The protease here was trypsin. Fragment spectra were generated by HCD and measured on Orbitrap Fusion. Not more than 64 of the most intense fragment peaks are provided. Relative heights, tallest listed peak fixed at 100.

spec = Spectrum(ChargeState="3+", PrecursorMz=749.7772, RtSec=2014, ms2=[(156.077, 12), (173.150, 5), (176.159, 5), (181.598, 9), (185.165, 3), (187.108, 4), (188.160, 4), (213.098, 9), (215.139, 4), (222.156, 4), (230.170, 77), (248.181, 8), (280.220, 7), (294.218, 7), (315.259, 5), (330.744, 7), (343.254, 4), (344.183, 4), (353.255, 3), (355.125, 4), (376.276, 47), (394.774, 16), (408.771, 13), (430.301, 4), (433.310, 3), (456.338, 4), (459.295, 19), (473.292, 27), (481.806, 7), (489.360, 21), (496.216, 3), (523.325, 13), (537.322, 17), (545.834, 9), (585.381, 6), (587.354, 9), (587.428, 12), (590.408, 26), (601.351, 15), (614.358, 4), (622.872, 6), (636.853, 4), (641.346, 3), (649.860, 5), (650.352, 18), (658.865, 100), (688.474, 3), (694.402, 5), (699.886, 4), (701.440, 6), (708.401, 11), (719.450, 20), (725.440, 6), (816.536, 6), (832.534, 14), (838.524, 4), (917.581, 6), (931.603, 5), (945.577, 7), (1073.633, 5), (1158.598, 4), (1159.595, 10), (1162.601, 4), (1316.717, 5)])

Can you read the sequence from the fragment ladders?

In neutral form, the 3+ precursor at m/z 749.7772 has a mass of 2246.310 Da.

y ladder from the C-terminus, baseline water + proton = 19.018:
y1 376.276: +357.258 = K(+229.16)
y2 489.360: +113.084 = L/I
y3 590.408: +101.048 = T
y4 719.450: +129.042 = E
y5 832.534: +113.084 = L/I
y6 931.603: +99.069 = V
From the last y ion to the intact peptide (MH+): 1315.71 = residues left unassigned

Series: b; read from: N-terminus; start: a proton (1.007):
b1 587.428: +586.421 = K(+229.16) with the terminal +229.16
b2 688.474: +101.046 = T
b3 816.536: +128.062 = Q
b4 945.577: +129.041 = E
b5 1073.633: +128.056 = Q
b7 1316.717: +243.084 = a gap that may be D + Q, or E + N, or G + W (this step gives no order)

From these steps alone: [+229.1629]-K[+229.1629]TQEQ<243.084>VLETLK[+229.1629]. L is written for L/I.

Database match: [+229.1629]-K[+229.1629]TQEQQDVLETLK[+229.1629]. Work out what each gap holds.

QD weighs 243.086, for the gap of 243.084.
The whole peptide comes to 2246.309 Da, against 2246.310 measured.

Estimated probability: 99%
Explained peaks: 376.276 (y_1), 489.360 (y_2), 590.408 (y_3), 719.450 (y_4), 832.534 (y_5), 931.603 (y_6), 587.428 (b_1), 294.218 (b_1++), 688.474 (b_2), 816.536 (b_3), 408.771 (b_3++), 945.577 (b_4), 473.292 (b_4++), 1073.633 (b_5), 537.322 (b_5++), 601.351 (b_6++), 1316.717 (b_7), 658.865 (b_7++), 708.401 (b_8++), 701.440 (y_4-H2O), 649.860 (b_7-H2O++), 650.352 (b_7-NH3++), 699.886 (b_8-NH3++), 917.581 (a_4), 215.139 (int. TL), 344.183 (int. LET), 230.170 (tag ion)